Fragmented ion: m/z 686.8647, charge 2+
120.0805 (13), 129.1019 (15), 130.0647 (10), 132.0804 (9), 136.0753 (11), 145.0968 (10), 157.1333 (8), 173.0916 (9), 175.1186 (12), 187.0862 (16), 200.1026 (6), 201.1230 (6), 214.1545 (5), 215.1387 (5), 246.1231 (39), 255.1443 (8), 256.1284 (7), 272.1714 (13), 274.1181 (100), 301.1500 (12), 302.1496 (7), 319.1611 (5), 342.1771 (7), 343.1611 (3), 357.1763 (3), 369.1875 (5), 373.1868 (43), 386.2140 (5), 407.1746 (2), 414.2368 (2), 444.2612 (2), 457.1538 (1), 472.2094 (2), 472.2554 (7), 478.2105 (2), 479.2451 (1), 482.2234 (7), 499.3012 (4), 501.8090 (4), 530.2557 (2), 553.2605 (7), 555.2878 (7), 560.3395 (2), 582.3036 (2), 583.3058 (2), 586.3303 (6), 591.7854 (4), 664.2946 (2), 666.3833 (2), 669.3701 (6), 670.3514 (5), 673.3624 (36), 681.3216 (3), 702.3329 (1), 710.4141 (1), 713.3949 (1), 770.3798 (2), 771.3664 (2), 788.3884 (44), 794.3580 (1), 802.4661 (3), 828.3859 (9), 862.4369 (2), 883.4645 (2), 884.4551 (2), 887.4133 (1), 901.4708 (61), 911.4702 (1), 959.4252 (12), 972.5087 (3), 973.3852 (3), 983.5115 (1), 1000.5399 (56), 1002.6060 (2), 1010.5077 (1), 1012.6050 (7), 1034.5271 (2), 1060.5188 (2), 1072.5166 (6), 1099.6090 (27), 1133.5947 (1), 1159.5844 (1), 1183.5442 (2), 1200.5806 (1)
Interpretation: SWVVIDSSINPR, 99%
Calculated monoisotopic mass: 1371.7147 Da | Mass error: +0.1 ppm | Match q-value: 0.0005 | Neutral mass: 1371.715 Da | Order not fixed by the main ion series: S1-W2
Ion assignments: b_2 274.12 | y_8 901.47 | y_9 1000.54 | y_7 788.39 | b_3 373.19 | a_2 246.12 | y_6 673.36 | y_10 1099.61 | y_2 272.17 | y_1 175.12 | y_2-NH3 255.14 | b_4 472.26 | y_5 586.33 | int. SI 201.12 | y_3 386.21 | y_3-NH3 369.19 | y_4 499.30 | a_4 444.26 | y_7-NH3 771.37 | y_8-H2O 883.46 | y_7-H2O 770.38 | y_9-NH3 983.51

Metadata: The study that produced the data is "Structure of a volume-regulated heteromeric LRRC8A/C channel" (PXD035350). The study covers Homo sapiens and Mus musculus. Cleaved with trypsin. Acquisition was done on Orbitrap Exploris 480.